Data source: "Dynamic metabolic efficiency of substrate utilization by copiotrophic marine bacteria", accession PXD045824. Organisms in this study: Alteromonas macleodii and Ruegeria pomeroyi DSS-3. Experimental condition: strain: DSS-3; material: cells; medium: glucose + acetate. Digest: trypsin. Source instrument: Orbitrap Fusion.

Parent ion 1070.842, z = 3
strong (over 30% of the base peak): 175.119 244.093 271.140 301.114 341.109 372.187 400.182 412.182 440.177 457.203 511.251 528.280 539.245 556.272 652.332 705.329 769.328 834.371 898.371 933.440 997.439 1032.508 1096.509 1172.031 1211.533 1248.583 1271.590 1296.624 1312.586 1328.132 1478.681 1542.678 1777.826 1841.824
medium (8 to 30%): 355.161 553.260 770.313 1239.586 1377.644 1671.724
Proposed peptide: VGNEGVITVEENKGLETETDVVEGM[+15.9949]QFDR, probability 0.99
Calculated mass: 3209.5034 Da
Bond coverage: 15 of 28
Protein match: Chaperonin GroEL (groEL, Q5LV15)
Residues: 169-197
Precursor neutral mass: 3209.504 Da
Residues whose order the peaks leave open: V1-N3, T8-K13, G14-L15, T17-E18, G24-D28
Peak annotations:
| m/z | ion |
|---|---|
| 175.119 | y1 |
| 244.093 | internal NE |
| 271.140 | b3 |
| 301.114 | internal GNE |
| 372.187 | a4 |
| 400.182 | b4 |
| 440.177 | b5-NH3 |
| 457.203 | b5 |
| 528.280 | a6 |
| 539.245 | b6-NH3 |
| 556.272 | b6 |
| 652.332 | b7-NH3 |
| 705.329 | y6-CH4SO |
| 769.328 | y6 |
| 834.371 | y7-CH4SO |
| 898.371 | y7 |
| 933.440 | y8-CH4SO |
| 997.439 | y8 |
| 1032.508 | y9-CH4SO |
| 1096.509 | y9 |
| 1211.533 | y10 |
| 1239.586 | y22-CH4SO 2+ |
| 1248.583 | y11-CH4SO |
| 1271.590 | y22 2+ |
| 1312.586 | y11 |
| 1328.132 | y23 2+ |
| 1478.681 | y13-CH4SO |
| 1542.678 | y13 |
| 1671.724 | y14 |
| 1777.826 | y16-CH4SO |
| 1841.824 | y16 |